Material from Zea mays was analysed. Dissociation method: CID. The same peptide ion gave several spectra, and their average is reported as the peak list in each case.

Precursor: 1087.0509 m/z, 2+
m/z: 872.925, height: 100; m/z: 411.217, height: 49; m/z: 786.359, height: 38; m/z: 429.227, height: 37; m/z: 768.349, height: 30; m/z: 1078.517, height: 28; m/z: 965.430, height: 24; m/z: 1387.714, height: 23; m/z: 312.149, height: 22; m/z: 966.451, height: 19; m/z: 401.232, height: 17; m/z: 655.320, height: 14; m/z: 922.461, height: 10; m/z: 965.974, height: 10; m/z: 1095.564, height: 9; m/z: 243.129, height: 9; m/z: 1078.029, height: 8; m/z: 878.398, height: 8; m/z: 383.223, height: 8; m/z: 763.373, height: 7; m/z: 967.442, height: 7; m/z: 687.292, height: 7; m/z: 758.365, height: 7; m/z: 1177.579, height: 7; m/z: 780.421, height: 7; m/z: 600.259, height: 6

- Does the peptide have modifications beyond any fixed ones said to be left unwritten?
  Nope.

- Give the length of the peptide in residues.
  20 residues.

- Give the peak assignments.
  763.37	y7
878.40	y8 +D
965.43	y9 +S
1078.52	y10 +I
1177.58	y11 +V
1387.71	y13 +PL
872.93	y16++ +PEM
922.46	y17++ +V
965.97	y18++ +S
243.13	b2 +IE
429.23	b4 +SV
655.32	b6 +PE
786.36	b7 +M
1095.56	b10 +PLV
312.15	b3-H2O
411.22	b4-H2O
768.35	b7-H2O
401.23	a4
758.37	a7
1078.03	p-H2O++

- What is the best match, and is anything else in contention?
  IESVPEMPLVISDSAESIEK (99%)

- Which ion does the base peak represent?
  m/z 872.925, ion y16++, the last 16 residues (PEMPLVISDSAESIEK), charge 2+.

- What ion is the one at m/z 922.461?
  You are looking at y17++ at m/z 922.461, which corresponds to the last 17 residues (VPEMPLVISDSAESIEK), charge 2+.